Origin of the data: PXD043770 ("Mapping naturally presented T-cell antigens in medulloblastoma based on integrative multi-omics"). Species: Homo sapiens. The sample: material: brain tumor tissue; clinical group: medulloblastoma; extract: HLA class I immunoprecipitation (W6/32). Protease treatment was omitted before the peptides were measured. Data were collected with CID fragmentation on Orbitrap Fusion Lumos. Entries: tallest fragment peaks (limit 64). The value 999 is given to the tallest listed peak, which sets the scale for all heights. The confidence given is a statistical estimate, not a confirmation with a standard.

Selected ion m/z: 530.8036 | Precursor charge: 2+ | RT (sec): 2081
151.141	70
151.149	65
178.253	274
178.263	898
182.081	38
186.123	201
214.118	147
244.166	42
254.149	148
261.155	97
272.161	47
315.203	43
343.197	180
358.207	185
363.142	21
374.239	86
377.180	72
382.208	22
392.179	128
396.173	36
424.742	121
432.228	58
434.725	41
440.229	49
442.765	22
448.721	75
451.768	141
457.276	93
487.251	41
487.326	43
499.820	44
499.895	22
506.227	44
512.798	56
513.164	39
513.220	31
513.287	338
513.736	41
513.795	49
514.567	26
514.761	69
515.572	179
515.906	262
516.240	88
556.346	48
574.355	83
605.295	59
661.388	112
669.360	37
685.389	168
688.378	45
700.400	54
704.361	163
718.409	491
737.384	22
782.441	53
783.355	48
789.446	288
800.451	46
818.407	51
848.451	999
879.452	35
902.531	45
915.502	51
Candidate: ASIAGSSIINK - near certain
PTMs: none; Elemental formula: C45H81N13O16; Calculated monoisotopic mass: 1059.5924 Da; Precursor mass error: +0.2 ppm; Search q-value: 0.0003; Protein match: Diacylglycerol kinase eta (DGKH, Q86XP1); Position in protein: 730-740; Taxon: Homo sapiens; Measured neutral mass: 1059.593 Da
Annotated peaks: 244.166 -> a(3)+, 254.149 -> b(3)-H2O+, 261.155 -> y(2)+, 272.161 -> b(3)+, 315.203 -> a(4)+, 343.197 -> b(4)+, 374.239 -> y(3)+, 382.208 -> b(5)-H2O+, 442.765 -> y(9)-H2O++, 451.768 -> y(9)++, 487.251 -> b(6)+, 487.326 -> y(4)+, 556.346 -> y(5)-H2O+, 574.355 -> y(5)+, 661.388 -> y(6)+, 669.360 -> b(8)-H2O+, 700.400 -> y(7)-H2O+, 718.409 -> y(7)+, 782.441 -> b(9)-H2O+, 789.446 -> y(8)+, 800.451 -> b(9)+, 902.531 -> y(9)+
Probably co-isolated: NVYEVVNPK, 2+, precursor 531.28. Ions: 214.118 -> b(2)+, 358.207 -> y(3)+, 377.180 -> b(3)+, 457.276 -> y(4)+, 506.227 -> b(4)+, 605.295 -> b(5)+, 685.389 -> y(6)+, 704.361 -> b(6)+, 818.407 -> b(7)+, 848.451 -> y(7)+